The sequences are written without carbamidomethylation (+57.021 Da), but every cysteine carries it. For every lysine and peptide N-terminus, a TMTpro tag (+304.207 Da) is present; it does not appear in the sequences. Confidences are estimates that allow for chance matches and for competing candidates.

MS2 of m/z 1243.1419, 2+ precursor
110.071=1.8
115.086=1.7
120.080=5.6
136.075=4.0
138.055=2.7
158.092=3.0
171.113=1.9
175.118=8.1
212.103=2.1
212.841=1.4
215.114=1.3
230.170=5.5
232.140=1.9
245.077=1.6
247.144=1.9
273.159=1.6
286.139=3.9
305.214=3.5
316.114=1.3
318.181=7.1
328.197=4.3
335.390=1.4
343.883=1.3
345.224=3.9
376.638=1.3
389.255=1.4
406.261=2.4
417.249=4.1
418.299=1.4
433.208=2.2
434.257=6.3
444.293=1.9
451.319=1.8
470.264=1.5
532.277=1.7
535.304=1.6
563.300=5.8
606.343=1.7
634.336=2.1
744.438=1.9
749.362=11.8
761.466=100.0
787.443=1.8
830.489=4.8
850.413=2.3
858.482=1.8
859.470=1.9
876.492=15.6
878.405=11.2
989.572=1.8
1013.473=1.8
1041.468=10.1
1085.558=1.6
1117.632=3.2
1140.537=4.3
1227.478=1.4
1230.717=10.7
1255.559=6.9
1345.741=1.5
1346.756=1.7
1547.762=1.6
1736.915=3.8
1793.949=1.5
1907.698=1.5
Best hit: EEADEYVDIGALN[+0.9840]GIFVLGR (99%)
Error: -0.7 ppm; Intensity explained: 86%; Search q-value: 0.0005; From protein: ATP-citrate synthase (Acly, Q91V92); Location: 1036-1055; Organism: Mus musculus; Order taken from the database: G10-A11, G14-F16
Matched peaks: y1 = 175.118, y2 = 232.140, y3 = 345.224, y4 = 444.293, y7 = 761.466, y8 = 876.492, y9 = 989.572, y11 = 1117.632, y12 = 1230.717, y13 = 1345.741, y16 = 1736.915, b1 = 434.257, b2 = 563.300, b3 = 634.336, b4 = 749.362, b5 = 878.405, b6 = 1041.468, b7 = 1140.537, b8 = 1255.559, y1-NH3 = 158.092, y2-NH3 = 215.114, y3-NH3 = 328.197, y7-NH3 = 744.438, y8-NH3 = 859.470, a1 = 406.261, a2 = 535.304, a3 = 606.343, a5 = 850.413, a6 = 1013.473, int IG = 171.113, int DE = 245.077, int FV = 247.144, int DIG = 286.139, int EAD = 316.114, int GIF = 318.181, int GIFV = 417.249, int N[+0.9840]GIF = 433.208, immonium F = 120.080, immonium Y = 136.075, cleaved tag = 305.214, y13 M+1 = 1346.756

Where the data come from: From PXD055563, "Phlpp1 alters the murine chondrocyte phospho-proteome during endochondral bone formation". The biological source of the sample is Mus musculus. The protease here was trypsin. The measurements were made on Orbitrap Fusion Lumos.